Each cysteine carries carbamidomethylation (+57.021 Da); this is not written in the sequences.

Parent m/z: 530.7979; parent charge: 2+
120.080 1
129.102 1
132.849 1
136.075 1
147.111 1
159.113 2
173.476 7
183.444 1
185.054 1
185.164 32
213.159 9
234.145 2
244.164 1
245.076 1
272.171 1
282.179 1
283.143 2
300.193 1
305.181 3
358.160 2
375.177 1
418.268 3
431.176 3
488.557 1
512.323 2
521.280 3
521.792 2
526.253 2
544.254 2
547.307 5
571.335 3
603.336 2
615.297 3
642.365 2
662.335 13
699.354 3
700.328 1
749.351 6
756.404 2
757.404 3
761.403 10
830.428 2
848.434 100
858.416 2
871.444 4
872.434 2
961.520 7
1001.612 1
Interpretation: VISVDELASK (0.99)
Formula: C46H81N11O17
Theoretical neutral mass: 1059.5812 Da
Mass error: +0.1 ppm
Protein: Eukaryotic translation initiation factor 3 subunit E (int6, B6K2A8)
Residues: 400-409
Annotation: 129.102 = y1-H2O, 147.111 = y1, 185.164 = a2, 213.159 = b2, 234.145 = y2, 245.076 = int(DE), 282.179 = b3-H2O, 300.193 = b3, 305.181 = y3, 358.160 = int(DEL), 418.268 = y4, 431.176 = int(SVDE), 521.792 = precursor-H2O 2+, 547.307 = y5, 662.335 = y6, 756.404 = b7, 761.403 = y7, 830.428 = y8-H2O, 848.434 = y8, 961.520 = y9

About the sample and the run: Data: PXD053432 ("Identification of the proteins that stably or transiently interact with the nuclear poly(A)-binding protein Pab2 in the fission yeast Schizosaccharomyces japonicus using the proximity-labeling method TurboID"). Taxonomy: Schizosaccharomyces japonicus. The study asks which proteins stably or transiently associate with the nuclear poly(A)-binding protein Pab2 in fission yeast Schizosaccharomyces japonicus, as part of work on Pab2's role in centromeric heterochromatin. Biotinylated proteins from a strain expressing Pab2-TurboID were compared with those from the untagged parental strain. Conditions of this sample: material: vegetative cells; genotype: Pab2-TurboID fusion; treatment: bait: Pab2-TurboID proximity labeling; extract: streptavidin enrichment of biotinylated proteins. Peptides were produced with trypsin as the protease. The instrument was Orbitrap Fusion, and the fragmentation method was HCD.